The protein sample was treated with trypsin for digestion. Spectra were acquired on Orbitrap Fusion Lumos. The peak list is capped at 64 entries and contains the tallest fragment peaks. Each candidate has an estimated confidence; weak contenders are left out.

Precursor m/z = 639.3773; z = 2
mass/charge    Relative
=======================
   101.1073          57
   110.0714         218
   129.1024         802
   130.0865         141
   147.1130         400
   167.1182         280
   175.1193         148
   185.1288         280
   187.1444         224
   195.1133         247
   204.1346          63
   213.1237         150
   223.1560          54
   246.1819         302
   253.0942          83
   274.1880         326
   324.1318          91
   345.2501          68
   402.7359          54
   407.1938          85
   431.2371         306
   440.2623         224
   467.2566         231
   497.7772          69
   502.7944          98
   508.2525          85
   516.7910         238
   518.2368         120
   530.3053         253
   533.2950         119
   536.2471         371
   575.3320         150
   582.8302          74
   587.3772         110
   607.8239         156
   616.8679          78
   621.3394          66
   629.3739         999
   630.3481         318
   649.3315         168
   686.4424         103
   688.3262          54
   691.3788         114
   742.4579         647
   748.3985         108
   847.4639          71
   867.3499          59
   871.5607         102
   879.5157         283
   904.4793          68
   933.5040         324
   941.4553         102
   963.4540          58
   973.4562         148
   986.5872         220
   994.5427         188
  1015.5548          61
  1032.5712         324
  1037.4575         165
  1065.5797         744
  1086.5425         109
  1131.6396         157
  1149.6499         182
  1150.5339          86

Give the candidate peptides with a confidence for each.
KYDK[Carbamidomethyl]VLEVVK (confidence 90%)

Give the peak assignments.
101.1073 is a1, 129.1024 is y1-H2O, 130.0865 is y1-NH3, 147.1130 is y1, 246.1819 is y2, 345.2501 is y3, 402.7359 is b6^2+, 407.1938 is b3, 467.2566 is b7^2+, 516.7910 is b8^2+, 575.3320 is y9^2+, 587.3772 is y5, 686.4424 is y6, 691.3788 is b5, 871.5607 is y7, 933.5040 is b7, 986.5872 is y8, 1015.5548 is b8-NH3, 1032.5712 is b8, 1131.6396 is b9, 1149.6499 is y9

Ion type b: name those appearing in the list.
b3, b5, b6, b7, b8 and b9.

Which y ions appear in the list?
y1, y2, y3, y5, y6, y7, y8 and y9.

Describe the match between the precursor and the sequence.
The theoretical m/z is 639.3768, which gives an error of +0.7 ppm.

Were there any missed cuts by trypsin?
The count is 1, after K1.